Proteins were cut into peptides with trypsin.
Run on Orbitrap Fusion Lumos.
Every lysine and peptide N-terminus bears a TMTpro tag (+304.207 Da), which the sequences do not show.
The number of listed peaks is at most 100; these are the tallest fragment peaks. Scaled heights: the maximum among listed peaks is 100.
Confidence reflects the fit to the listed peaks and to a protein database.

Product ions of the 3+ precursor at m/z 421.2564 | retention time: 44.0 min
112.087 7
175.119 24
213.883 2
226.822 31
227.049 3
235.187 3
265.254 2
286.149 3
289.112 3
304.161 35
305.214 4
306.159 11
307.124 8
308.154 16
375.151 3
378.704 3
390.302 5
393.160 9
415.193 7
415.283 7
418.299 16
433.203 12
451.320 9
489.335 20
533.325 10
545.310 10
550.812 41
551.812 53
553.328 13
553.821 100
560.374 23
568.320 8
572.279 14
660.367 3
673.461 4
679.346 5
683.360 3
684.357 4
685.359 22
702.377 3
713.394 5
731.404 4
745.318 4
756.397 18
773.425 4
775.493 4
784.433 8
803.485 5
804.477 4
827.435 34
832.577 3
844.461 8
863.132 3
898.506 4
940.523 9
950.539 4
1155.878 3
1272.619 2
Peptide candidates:
1. LAAIREER, 0.99
Modifications: only the fixed ones
Precursor error: -0.1 ppm
Cleavages seen: 7 of 7
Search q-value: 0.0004
Order taken from the database: none
Fragment annotation: 304.16 is y2, 827.44 is y7-17, 175.12 is y1, 560.37 is b3, 685.36 is y5-17, 489.34 is b2, 756.40 is y6-17, 418.30 is b1, 572.28 is y4-17, 433.20 is y3, 844.46 is y7, 415.28 is b5^2+, 112.09 is immonium R-17, 415.19 is y3-18, 390.30 is a1, 305.21 is whole tag, 773.43 is y6, 673.46 is b4, 378.70 is y6-17^2+, 286.15 is y2-18